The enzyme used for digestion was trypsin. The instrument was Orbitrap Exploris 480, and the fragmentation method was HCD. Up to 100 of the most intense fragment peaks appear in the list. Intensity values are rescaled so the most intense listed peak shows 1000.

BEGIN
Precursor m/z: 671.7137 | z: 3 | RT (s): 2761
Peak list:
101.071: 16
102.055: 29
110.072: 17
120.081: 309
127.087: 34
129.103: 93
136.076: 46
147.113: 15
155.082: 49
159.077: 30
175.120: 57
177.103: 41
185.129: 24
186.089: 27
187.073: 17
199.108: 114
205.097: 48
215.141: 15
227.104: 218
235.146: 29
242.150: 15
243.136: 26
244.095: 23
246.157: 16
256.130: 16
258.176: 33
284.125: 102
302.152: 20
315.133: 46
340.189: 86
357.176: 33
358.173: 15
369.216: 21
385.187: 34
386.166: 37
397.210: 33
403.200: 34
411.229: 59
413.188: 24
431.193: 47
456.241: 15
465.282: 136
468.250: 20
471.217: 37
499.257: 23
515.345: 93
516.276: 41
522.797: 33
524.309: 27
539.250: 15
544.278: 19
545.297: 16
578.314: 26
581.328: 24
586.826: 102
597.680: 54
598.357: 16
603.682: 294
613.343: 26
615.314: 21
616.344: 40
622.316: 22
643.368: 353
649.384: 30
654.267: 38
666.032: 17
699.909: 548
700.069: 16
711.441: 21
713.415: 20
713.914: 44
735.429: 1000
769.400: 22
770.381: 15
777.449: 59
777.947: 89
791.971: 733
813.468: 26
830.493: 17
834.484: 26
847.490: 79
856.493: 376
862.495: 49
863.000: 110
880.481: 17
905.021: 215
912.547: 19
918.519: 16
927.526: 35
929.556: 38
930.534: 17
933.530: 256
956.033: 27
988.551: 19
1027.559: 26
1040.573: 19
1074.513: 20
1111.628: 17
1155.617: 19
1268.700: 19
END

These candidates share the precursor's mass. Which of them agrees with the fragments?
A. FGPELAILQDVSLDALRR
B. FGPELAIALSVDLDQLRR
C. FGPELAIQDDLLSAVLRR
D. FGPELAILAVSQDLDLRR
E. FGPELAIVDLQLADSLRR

(A)
Count the b and y ions that match: 20 for A, 13 for B, 13 for C, 14 for D and 14 for E.

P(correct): 0.99
Assignments: imm. Q at 101.071, imm. E at 102.055, imm. F at 120.081, internal GP-CO at 127.087, internal GP at 155.082, internal DA-CO at 159.077, y1 at 175.120, a2 at 177.103, internal LA at 185.129, internal DA at 187.073, internal PE-CO at 199.108, b2 at 205.097, internal EL-CO at 215.141, internal PE at 227.104, internal LQ at 242.150, internal EL at 243.136, internal QD at 244.095, y4²⁺ at 258.176, internal GPE at 284.125, b3 at 302.152, internal PEL at 340.189, internal LQD at 357.176, internal GPEL at 397.210, a4 at 403.200, internal PELA at 411.229, b4-H2O at 413.188, b4 at 431.193, y8²⁺ at 465.282, y4 at 515.345, y9²⁺ at 522.797, internal PELAI at 524.309, b5 at 544.278, y10-NH3²⁺ at 578.314, y10²⁺ at 586.826, y16³⁺ at 603.682, y5-NH3 at 613.343, b6 at 615.314, y11²⁺ at 643.368, precursor-NH3³⁺ at 666.032, y12²⁺ at 699.909, y13²⁺ at 735.429, y14²⁺ at 791.971, y7-NH3 at 813.468, y7 at 830.493, y15-H2O²⁺ at 847.490, y15²⁺ at 856.493, y16²⁺ at 905.021, y8 at 929.556, y17²⁺ at 933.530, y9-NH3 at 1027.559, y10-NH3 at 1155.617, y11-NH3 at 1268.700